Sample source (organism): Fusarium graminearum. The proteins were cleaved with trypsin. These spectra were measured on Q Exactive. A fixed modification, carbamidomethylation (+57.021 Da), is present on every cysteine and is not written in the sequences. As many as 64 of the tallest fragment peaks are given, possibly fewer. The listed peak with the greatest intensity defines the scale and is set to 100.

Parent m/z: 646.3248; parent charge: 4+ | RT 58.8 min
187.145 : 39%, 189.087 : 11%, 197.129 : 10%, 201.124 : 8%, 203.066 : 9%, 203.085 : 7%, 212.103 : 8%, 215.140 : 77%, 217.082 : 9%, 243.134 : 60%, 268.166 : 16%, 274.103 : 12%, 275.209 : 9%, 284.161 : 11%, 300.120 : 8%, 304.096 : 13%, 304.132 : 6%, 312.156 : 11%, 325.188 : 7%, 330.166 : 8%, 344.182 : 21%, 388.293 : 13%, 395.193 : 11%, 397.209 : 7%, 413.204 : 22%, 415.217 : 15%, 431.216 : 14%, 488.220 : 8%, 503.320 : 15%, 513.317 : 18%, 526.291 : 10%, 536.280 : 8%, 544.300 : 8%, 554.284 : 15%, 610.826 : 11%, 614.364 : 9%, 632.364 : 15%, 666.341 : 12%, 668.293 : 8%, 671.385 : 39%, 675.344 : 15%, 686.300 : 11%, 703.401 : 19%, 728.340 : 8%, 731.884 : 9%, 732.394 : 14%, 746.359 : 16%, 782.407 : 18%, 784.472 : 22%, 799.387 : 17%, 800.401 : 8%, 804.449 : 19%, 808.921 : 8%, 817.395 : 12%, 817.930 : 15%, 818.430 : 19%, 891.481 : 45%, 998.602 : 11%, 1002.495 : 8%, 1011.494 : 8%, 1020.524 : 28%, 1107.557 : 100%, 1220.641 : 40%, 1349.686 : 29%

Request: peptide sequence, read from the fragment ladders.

Charge 4+ and m/z 646.3248 put the neutral mass of the precursor at 2581.270 Da.

We read the y series from the C-terminus, starting from water plus a proton (19.018):
y2 275.209: +256.191 = maybe K + K
y3 388.293: +113.084 = L/I
y4 503.320: +115.027 = D
y5 632.364: +129.044 = E
y6 703.401: +71.037 = A
y7 804.449: +101.048 = T
y8 891.481: +87.032 = S
y9 1020.524: +129.043 = E
y10 1107.557: +87.033 = S
y11 1220.641: +113.084 = L/I
y12 1349.686: +129.045 = E
How far from the last y ion to MH+? 1232.59 = a stretch that the mass alone does not identify

b series, reading in from the N-terminus, initial value a proton (1.007):
b2 243.134: +242.127 = tentatively E + L/I, or K + N, order unknown
b3 330.166: +87.032 = S
b4 431.216: +101.050 = T
b5 544.300: +113.084 = L/I
b7 746.359: +202.059 = tentatively A + M, or D + S, order unknown
b8 817.395: +71.036 = A

Between the cleavages of b 817.395 and y 1349.686, by the precursor mass: 416.20 = a stretch that the mass alone does not identify

That gives <gap 242.127>STL<gap 202.059>A<gap 416.20>ELSESTAEDL<gap 256.191>; these steps do not settle the rest. I and L are not distinguished.

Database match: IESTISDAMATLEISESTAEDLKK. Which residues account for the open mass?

Gap 242.127 -> IE (242.127)
Gap 202.059 -> SD (202.059)
Gap 416.20 -> MATL (416.209)
Gap 256.191 -> KK (256.190)
The peptide's calculated mass is 2581.268 Da.

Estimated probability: 99%
What each peak is:
189.087,internal ST
201.124,internal IS
203.066,internal SD
203.085,internal AM
215.140,a2
217.082,internal ES
243.134,b2
274.103,internal SDA
275.209,y2
304.132,internal MAT
312.156,b3-18
330.166,b3
344.182,internal TLE
388.293,y3
413.204,b4-18
415.217,internal ATLE
431.216,b4
503.320,y4
526.291,b5-18
544.300,b5
554.284,y10^2
610.826,y11^2
632.364,y5
666.341,y12-18^2
675.344,y12^2
703.401,y6
731.884,y13^2
746.359,b7
782.407,y14^2
799.387,b8-18
804.449,y7
808.921,y15-18^2
817.395,b8
817.930,y15^2
818.430,y15^2 isotope
891.481,y8
1011.494,y19-17^2
1020.524,y9
1107.557,y10
1220.641,y11
1349.686,y12